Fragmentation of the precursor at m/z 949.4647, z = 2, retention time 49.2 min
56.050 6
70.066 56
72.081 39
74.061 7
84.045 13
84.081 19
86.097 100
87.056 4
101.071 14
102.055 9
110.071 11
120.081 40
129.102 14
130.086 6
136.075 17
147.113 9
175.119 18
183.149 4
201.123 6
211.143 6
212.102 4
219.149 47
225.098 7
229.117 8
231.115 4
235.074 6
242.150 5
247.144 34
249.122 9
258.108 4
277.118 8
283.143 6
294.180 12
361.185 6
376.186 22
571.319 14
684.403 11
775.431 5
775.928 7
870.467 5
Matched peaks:
ion	m/z
y1	175.12
y3	361.19
y5	571.32
y6	684.40
y8	870.47
b2	247.14
b3	376.19
a2	219.15
int(LP-CO)	183.15
int(VE-CO)	201.12
int(LP)	211.14
int(VE)	229.12
int(GLA)	242.15
int(EF-CO)	249.12
int(EF)	277.12
imm P	70.07
imm V	72.08
imm E-H2O	84.05
imm L/I	86.10
imm E	102.06
imm F	120.08
imm Y	136.08
Candidate: FVEFYGDGLADLPLADR
ID confidence: good
PTMs: none
Theoretical neutral mass: 1896.9258 Da
Mass error: -5.8 ppm
Cleavages seen: 7 of 16
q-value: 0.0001
Residues the ladder does not order: F1-V2, F4-L9, A10-D11, P13-L14, A15-D16

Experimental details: Digest: trypsin. Mass spectrometer Q Exactive HF, fragmentation HCD.